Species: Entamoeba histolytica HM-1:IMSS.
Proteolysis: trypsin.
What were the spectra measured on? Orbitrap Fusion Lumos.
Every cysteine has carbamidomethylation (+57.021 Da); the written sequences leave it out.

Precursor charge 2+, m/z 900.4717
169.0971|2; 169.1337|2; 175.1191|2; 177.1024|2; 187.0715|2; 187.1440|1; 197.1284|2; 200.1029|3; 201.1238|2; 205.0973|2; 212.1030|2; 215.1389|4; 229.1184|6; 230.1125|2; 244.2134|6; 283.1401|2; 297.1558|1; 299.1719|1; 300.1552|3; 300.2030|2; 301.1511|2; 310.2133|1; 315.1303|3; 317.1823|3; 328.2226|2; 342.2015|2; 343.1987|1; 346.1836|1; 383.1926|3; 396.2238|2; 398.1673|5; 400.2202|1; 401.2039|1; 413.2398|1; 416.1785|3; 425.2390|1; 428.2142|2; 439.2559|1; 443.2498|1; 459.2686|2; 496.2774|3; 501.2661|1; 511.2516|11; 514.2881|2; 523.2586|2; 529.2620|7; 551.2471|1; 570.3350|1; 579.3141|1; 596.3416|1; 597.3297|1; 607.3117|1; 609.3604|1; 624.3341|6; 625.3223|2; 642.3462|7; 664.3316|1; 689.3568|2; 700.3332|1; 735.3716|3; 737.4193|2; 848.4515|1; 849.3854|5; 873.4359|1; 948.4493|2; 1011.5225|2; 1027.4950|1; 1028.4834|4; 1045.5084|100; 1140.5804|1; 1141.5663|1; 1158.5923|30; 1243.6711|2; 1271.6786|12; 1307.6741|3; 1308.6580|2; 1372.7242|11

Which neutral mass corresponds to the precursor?
Using (m/z − 1.00728) × 2, the mass is 1798.929 Da.

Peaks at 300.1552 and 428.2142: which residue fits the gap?
Here the gap is 128.0590, a match for glutamine (Q) with its residue mass of 128.0586.

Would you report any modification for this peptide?
Modifications to report: none.

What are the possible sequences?
IDAQTLLPVCTELNGR
Chance of being right: 99%

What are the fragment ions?
175.1191 (y1+), 346.1836 (y3+), 459.2686 (y4+), 689.3568 (y6+), 849.3854 (y7+), 948.4493 (y8+), 1045.5084 (y9+), 523.2586 (y9++), 1158.5923 (y10+), 1271.6786 (y11+), 1372.7242 (y12+), 229.1184 (b2+), 300.1552 (b3+), 428.2142 (b4+), 529.2620 (b5+), 642.3462 (b6+), 1027.4950 (y9-H2O+), 1028.4834 (y9-NH3+), 1140.5804 (y10-H2O+), 1141.5663 (y10-NH3+), 511.2516 (b5-H2O+), 624.3341 (b6-H2O+), 625.3223 (b6-NH3+), 737.4193 (b7-H2O+), 201.1238 (a2+), 400.2202 (a4+), 501.2661 (a5+), 169.1337 (int PV-CO), 187.0715 (int DA), 187.1440 (int TL-CO), 197.1284 (int PV), 200.1029 (int AQ), 212.1030 (int QT-H2O), 215.1389 (int TL), 230.1125 (int QT), 283.1401 (int AQT-H2O), 301.1511 (int AQT), 310.2133 (int LPV), 315.1303 (int DAQ), 328.2226 (int TLL), 343.1987 (int QTL), 416.1785 (int DAQT), 700.3332 (int PVCTEL)